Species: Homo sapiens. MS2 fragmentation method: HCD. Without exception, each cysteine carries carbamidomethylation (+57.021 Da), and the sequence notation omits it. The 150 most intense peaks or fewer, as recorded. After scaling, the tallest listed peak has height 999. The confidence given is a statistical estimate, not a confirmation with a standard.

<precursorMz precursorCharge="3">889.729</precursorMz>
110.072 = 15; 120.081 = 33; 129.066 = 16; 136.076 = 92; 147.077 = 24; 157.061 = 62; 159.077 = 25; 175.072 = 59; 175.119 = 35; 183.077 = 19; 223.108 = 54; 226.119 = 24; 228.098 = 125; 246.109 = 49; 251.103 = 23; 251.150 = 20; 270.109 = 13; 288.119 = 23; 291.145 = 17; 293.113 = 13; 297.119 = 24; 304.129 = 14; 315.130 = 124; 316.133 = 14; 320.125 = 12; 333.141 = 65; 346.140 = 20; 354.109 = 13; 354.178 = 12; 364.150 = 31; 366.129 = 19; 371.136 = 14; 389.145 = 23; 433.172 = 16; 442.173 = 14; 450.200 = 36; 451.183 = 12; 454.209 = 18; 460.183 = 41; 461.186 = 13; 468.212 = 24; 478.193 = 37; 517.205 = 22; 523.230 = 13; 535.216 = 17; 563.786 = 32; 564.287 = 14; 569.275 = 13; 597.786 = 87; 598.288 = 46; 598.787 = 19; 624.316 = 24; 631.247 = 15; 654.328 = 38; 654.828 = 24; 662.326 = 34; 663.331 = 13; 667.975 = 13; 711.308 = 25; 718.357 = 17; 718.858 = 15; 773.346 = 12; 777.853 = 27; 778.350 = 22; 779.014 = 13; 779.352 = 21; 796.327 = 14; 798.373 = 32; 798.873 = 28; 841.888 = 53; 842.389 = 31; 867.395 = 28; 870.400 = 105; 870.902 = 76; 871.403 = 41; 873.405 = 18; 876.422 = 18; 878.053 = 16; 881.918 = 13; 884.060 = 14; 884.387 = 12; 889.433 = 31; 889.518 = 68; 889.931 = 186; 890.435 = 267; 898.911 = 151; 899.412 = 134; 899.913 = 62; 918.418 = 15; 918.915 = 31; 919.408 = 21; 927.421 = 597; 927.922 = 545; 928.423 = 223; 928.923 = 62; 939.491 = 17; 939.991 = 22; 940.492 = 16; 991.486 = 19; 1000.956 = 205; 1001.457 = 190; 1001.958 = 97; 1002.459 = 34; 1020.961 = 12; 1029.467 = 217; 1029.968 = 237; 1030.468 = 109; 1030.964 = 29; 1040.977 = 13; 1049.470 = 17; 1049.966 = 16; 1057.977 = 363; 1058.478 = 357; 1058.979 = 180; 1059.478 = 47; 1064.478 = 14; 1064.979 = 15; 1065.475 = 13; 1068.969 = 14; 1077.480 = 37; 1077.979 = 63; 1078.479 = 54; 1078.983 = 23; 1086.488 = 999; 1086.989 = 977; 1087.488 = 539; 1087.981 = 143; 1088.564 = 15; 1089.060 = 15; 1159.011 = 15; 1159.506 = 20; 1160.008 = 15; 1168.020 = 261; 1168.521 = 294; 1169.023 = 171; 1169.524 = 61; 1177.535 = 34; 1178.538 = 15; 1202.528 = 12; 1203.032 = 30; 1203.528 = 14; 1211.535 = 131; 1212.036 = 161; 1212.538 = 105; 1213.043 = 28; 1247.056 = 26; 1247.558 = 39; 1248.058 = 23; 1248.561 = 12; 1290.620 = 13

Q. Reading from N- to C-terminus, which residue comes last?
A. Arginine, R.

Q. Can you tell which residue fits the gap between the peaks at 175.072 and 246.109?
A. The two peaks differ by 71.037; this matches alanine (A), residue mass 71.037.

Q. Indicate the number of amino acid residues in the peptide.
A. 28 residues long.

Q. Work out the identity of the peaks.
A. 175.119 (y1), 523.230 (y4), 711.308 (y6), 867.395 (y8), 569.275 (y11²⁺), 597.786 (y12²⁺), 654.328 (y13²⁺), 718.357 (y14²⁺), 798.373 (y15²⁺), 841.888 (y16²⁺), 870.400 (y17²⁺), 898.911 (y18²⁺), 927.421 (y19²⁺), 1000.956 (y20²⁺), 1029.467 (y21²⁺), 1057.977 (y22²⁺), 1086.488 (y23²⁺), 1168.020 (y24²⁺), 1211.535 (y25²⁺), 1247.056 (y26²⁺), 175.072 (b2), 246.109 (b3), 333.141 (b4), 304.129 (y5-NH3²⁺), 1177.535 (y12-NH3), 1290.620 (y13-NH3), 918.418 (y19-H2O²⁺), 918.915 (y19-NH3²⁺), 1020.961 (y21-NH3²⁺), 1049.470 (y22-NH3²⁺), 1077.480 (y23-H2O²⁺), 1077.979 (y23-NH3²⁺), 1159.011 (y24-H2O²⁺), 1202.528 (y25-H2O²⁺), 1203.032 (y25-NH3²⁺), 157.061 (b2-H2O), 228.098 (b3-H2O), 315.130 (b4-H2O), 478.193 (b5-H2O), 535.216 (b6-H2O), 796.327 (b9-H2O), 147.077 (a2), 884.060 (prec-NH3³⁺), 159.077 (int SA), 223.108 (int SY-CO), 251.103 (int SY), 120.081 (immonium F), 136.076 (immonium Y), 316.133 (b4-H2O+i), 598.288 (y12²⁺+i), 598.787 (y12²⁺+2i), 654.828 (y13²⁺+i), 718.858 (y14²⁺+i), 798.873 (y15²⁺+i), 842.389 (y16²⁺+i), 870.902 (y17²⁺+i), 871.403 (y17²⁺+2i), 884.387 (prec-NH3³⁺+i), 899.412 (y18²⁺+i), 899.913 (y18²⁺+2i), 927.922 (y19²⁺+i), 928.423 (y19²⁺+2i), 928.923 (y19²⁺+3i), 1001.457 (y20²⁺+i), 1001.958 (y20²⁺+2i), 1002.459 (y20²⁺+3i), 1029.968 (y21²⁺+i), 1030.468 (y21²⁺+2i), 1030.964 (y21²⁺+3i), 1049.966 (y22-NH3²⁺+i), 1058.478 (y22²⁺+i), 1058.979 (y22²⁺+2i), 1059.478 (y22²⁺+3i), 1078.479 (y23-NH3²⁺+i), 1078.983 (y23-NH3²⁺+2i), 1086.989 (y23²⁺+i), 1087.488 (y23²⁺+2i), 1087.981 (y23²⁺+3i), 1159.506 (y24-H2O²⁺+i), 1160.008 (y24-H2O²⁺+2i), 1168.521 (y24²⁺+i), 1169.023 (y24²⁺+2i), 1169.524 (y24²⁺+3i), 1178.538 (y12-NH3+i), 1203.528 (y25-NH3²⁺+i), 1212.036 (y25²⁺+i), 1212.538 (y25²⁺+2i), 1213.043 (y25²⁺+3i), 1247.558 (y26²⁺+i), 1248.058 (y26²⁺+2i), 1248.561 (y26²⁺+3i)

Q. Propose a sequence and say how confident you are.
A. SSASYGGGFGGGSCQLGGGRGVSTCSTR 99%

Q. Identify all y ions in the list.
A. y1, y4, y6, y8, y11, y12, y13, y14, y15, y16, y17, y18, y19, y20, y21, y22, y23, y24, y25 and y26.

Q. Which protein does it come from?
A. Keratin, type I cytoskeletal 13 (KRT13, P13646), residues 8 to 35.

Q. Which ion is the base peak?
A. The peak at m/z 1086.488 belongs to y23²⁺, i.e. the last 23 residues (GGGFGGGSCQLGGGRGVSTCSTR), charge 2+.

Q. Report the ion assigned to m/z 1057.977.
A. At m/z 1057.977 the ion is y22²⁺, which denotes the last 22 residues (GGFGGGSCQLGGGRGVSTCSTR), charge 2+.